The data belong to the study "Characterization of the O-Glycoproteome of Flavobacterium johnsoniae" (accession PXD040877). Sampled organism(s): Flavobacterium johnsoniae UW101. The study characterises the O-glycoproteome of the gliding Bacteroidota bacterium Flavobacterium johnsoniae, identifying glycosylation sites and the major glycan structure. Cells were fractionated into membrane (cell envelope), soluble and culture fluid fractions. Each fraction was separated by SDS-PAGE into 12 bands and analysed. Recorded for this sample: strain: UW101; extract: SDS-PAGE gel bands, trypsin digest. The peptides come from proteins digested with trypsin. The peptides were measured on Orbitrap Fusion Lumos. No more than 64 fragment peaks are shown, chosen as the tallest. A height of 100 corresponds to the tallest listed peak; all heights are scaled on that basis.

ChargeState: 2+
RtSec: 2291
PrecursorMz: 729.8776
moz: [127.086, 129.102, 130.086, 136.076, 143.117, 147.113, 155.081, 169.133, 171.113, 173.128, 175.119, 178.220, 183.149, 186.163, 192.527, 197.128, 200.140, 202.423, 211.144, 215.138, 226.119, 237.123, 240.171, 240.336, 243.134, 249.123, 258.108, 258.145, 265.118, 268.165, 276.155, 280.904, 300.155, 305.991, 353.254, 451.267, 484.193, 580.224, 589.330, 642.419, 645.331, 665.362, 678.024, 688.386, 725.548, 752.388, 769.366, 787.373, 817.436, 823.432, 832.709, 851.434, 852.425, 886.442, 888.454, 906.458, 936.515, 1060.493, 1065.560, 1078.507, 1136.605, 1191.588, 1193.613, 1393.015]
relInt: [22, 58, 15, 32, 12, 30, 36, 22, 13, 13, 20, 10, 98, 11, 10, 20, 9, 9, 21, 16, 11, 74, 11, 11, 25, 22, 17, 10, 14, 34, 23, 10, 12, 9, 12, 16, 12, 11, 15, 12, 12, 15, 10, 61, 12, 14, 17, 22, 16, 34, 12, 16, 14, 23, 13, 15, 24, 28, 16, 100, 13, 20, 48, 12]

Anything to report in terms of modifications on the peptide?
Yes, dioxidation on W7.

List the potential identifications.
LGPIGDW[Dioxidation]GLEIEK
Chance of being right: 0.90

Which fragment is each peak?
* 129.102 = y1-H2O+
* 130.086 = y1-NH3+
* 143.117 = a2+
* 147.113 = y1+
* 171.113 = b2+
* 240.171 = a3+
* 258.145 = y2-H2O+
* 268.165 = b3+
* 276.155 = y2+
* 300.155 = internal-GLE
* 688.386 = y6+
* 906.458 = y7+
* 1060.493 = y9-H2O+
* 1078.507 = y9+
* 1191.588 = y10+

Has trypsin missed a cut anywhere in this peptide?
Zero.

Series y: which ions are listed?
y1, y2, y6, y7, y9 and y10.

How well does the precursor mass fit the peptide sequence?
Theoretical m/z = 729.8774, thus error = +0.3 ppm.